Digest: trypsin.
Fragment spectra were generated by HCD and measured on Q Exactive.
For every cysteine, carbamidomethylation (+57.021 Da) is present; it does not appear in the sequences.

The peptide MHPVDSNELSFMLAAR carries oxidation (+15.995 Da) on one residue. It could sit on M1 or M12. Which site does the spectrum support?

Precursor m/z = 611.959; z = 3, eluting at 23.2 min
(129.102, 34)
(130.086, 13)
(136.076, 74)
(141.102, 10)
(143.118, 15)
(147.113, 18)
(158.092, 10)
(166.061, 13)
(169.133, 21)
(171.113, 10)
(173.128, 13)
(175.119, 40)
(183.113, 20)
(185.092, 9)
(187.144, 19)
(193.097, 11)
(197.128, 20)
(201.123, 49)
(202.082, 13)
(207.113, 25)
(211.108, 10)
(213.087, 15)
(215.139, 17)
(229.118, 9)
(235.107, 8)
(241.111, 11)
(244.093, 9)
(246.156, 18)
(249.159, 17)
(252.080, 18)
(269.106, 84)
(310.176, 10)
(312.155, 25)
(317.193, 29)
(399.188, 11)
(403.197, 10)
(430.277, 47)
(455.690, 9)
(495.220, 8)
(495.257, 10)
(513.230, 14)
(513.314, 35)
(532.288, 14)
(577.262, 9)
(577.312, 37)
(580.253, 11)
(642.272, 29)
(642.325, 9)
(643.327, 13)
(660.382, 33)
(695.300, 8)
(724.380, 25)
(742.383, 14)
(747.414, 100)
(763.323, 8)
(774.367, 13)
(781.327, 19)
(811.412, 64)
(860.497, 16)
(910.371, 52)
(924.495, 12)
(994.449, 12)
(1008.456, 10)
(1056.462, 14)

Modified at M12: MHPVDSNELSFM[Oxidation]LAAR. There is a fit between b2 at 269.106, y7 at 811.412 and b8 at 910.371 and M12, and none between b2 at 269.106, y7 at 811.412 and b8 at 910.371 and M1.

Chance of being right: 99%
Fragment matches: y1-NH3 = 158.092; y1 = 175.119; a2 = 241.111; y2 = 246.156; b2 = 269.106; int. PVD = 312.155; y3 = 317.193; int. PVDS = 399.188; y4 = 430.277; b8++ = 455.690; int. PVDSN = 513.230; y5-CH4SO = 513.314; y5 = 577.312; b5 = 580.253; int. PVDSNE = 642.272; y6-CH4SO = 660.382; y6 = 724.380; y7-CH4SO = 747.414; b7-H2O = 763.323; b7 = 781.327; y7 = 811.412; y8-CH4SO = 860.497; b8 = 910.371; y8 = 924.495